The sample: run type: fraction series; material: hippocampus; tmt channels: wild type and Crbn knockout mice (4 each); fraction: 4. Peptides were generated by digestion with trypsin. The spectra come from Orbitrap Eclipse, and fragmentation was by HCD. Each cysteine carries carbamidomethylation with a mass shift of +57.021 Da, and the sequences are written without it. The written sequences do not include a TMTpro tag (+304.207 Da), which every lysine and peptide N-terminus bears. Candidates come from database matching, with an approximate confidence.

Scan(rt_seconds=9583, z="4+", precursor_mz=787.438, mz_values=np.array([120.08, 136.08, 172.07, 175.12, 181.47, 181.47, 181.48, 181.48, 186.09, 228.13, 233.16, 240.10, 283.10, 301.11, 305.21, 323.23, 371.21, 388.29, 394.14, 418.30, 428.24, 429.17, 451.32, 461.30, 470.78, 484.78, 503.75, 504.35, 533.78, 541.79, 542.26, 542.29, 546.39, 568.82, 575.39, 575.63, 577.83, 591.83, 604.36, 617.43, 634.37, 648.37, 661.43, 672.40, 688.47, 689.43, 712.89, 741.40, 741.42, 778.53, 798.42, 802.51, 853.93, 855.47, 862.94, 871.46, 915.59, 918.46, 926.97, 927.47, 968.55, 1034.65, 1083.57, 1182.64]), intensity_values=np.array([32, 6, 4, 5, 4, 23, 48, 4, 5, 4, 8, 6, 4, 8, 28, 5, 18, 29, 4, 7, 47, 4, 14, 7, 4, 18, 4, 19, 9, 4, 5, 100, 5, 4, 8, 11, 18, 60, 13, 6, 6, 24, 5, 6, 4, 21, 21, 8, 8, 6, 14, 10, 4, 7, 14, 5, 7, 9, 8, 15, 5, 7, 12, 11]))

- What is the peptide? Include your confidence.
  LGEHNIDVLEGNEQFINAAKIIT (prob. 0.99)

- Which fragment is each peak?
  120.08 = immonium F, 172.07 = internal-GN, 186.09 = internal-NA, 228.13 = internal-NI, 283.10 = internal-EGN-18, 301.11 = internal-EGN, 305.21 = intact tag, 371.21 = b4(2+), 418.30 = b1, 428.24 = b5(2+), 429.17 = internal-GNEQ, 484.78 = b6(2+), 504.35 = internal-AK, 533.78 = b7-17(2+), 542.29 = b7(2+), 546.39 = internal-KI, 575.39 = internal-AAK, 591.83 = b8(2+), 604.36 = b3, 617.43 = internal-AKI, 648.37 = b9(2+), 688.47 = internal-AAKI, 689.43 = internal-NAAK, 712.89 = b10(2+), 741.40 = b11(2+), 741.42 = b4, 778.53 = y4, 798.42 = b12(2+), 853.93 = b13-18(2+), 855.47 = b5, 862.94 = b13(2+), 918.46 = b14-17(2+), 926.97 = b14(2+), 927.47 = b14(2+) iso1, 968.55 = b6, 1034.65 = y7, 1083.57 = b7, 1182.64 = b8

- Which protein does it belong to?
  Trypsin (P00761, Sus scrofa), residues 58 to 80.

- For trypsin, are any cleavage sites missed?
  Cleavage was missed after K20, for a total of 1.

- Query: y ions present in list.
  y4 and y7.